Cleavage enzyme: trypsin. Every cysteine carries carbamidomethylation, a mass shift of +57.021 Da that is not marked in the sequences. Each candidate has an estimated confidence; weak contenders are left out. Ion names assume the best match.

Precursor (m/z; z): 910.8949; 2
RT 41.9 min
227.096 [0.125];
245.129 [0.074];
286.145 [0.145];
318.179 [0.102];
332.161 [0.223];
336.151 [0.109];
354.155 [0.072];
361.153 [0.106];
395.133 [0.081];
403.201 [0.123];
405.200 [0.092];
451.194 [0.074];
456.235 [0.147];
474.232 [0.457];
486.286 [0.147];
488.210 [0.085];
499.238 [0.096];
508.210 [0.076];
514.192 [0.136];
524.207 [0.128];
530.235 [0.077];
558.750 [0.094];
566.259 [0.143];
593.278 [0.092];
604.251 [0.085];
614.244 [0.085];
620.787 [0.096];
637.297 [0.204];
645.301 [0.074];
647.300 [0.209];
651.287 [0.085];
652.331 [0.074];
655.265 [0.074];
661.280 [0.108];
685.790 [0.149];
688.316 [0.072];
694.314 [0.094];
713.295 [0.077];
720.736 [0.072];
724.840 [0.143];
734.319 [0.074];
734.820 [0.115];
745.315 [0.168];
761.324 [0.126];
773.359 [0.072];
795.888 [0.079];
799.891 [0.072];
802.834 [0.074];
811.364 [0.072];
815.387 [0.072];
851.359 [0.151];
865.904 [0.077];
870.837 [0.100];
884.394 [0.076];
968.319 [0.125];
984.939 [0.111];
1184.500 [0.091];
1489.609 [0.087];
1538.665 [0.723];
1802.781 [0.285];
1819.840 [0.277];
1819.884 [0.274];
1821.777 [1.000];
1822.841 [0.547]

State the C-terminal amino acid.
Threonine, T.

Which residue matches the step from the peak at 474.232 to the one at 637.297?
gap=163.065; residue=tyrosine (Y); residue mass=163.063

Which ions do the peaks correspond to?
332.161 [b3] | 336.151 [y3-18] | 395.133 [int(CAY)] | 403.201 [b4] | 456.235 [b5-18] | 474.232 [b5] | 514.192 [y4] | 637.297 [b6] | 645.301 [b12-18^2+] | 694.314 [b7] | 734.319 [b13^2+] | 734.820 [b13^2+ 13C] | 745.315 [y13^2+] | 761.324 [b14-17^2+] | 851.359 [b15^2+] | 884.394 [y7] | 1184.500 [y10] | 1489.609 [y13] | 1538.665 [b14]

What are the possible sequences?
1. SMIAAYGQDDRVCAYT | confident